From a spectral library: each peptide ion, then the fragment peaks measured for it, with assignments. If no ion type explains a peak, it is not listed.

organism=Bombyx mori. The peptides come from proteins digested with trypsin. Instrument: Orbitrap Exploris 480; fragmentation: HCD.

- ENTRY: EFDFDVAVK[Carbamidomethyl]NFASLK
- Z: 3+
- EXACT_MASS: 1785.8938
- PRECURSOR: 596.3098
249.125 100 <a2>
259.109 67 <b2-H2O>
260.199 25 <y2>
286.142 35 <int DVA>
347.231 25 <y3>
374.137 34 <b3-H2O>
378.132 86 <int DFD>
418.268 15 <y4>
432.753 25 <y7^2>
477.200 16 <int DFDV>
482.290 23 <y8^2>
517.807 40 <y9^2>
565.339 23 <y5>
567.342 29 <y10^2>
624.856 22 <y11^2>
625.357 23 <y11^2 isotope>
679.382 52 <y6>
864.501 70 <y7>
963.572 50 <y8>
1034.611 74 <y9>
Posterior probability: 90%